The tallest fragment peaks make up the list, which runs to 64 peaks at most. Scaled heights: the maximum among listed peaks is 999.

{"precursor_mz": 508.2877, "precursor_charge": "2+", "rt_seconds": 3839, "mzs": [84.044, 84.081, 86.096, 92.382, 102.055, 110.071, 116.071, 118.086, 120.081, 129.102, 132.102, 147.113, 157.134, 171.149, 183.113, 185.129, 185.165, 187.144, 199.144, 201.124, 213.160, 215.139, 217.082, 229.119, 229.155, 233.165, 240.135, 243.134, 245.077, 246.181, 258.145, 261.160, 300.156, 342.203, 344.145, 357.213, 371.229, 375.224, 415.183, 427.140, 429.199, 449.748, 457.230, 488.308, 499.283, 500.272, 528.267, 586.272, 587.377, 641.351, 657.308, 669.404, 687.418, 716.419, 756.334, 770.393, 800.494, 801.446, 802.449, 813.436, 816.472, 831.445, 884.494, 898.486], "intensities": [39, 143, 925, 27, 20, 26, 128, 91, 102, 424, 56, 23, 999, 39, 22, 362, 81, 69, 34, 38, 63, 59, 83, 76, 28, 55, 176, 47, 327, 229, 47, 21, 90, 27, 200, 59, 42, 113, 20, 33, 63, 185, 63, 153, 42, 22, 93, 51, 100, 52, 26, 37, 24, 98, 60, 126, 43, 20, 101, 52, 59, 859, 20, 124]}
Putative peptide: AIDEVLEKV 0.99
Modifications: none
Formula: C45H78N10O16
Theoretical neutral mass: 1014.5597 Da
Mass error: +1.1 ppm
Explained intensity: 81%
Cleavages seen: 7 of 8
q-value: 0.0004
Taxon: Homo sapiens
Order not shown by the fragments: A1-I2
Explained peaks: y1 at 118.086, y2 at 246.181, y3 at 375.224, y4 at 488.308, y5 at 587.377, y6 at 716.419, y7 at 831.445, b2 at 185.129, b3 at 300.156, b4 at 429.199, b5 at 528.267, b6 at 641.351, b7 at 770.393, b8 at 898.486, b8^2 at 449.748, y2-NH3 at 229.155, y3-H2O at 357.213, y7-H2O at 813.436, a2 at 157.134, a5 at 500.272, parent-H2O^2 at 499.283, int(VL-CO) at 185.165, int(ID-CO) at 201.124, int(VL) at 213.160, int(LE-CO) at 215.139, int(DE-CO) at 217.082, int(ID) at 229.119, int(EK-H2O) at 240.135, int(LE) at 243.134, int(DE) at 245.077, int(EK) at 258.145, int(EVL) at 342.203, int(DEV) at 344.145, int(LEK) at 371.229, int(IDEV) at 457.230, imm E-H2O at 84.044, imm K-NH3 at 84.081, imm L/I at 86.096, imm E at 102.055

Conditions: Organism(s): Homo sapiens. Experimental condition: run type: fraction series; strain: SK-N-MC expressing HLA-A*02:01; material: cells; health: Ewing sarcoma; treatment: interferon gamma; dose: 100 IU/mL; time: 24 h; extract: HLA class I peptides (bb7.2 immunoprecipitation); fraction: 1. The analysis was done without digesting the sample with a protease. MS instrument: Orbitrap Fusion | fragmentation: HCD.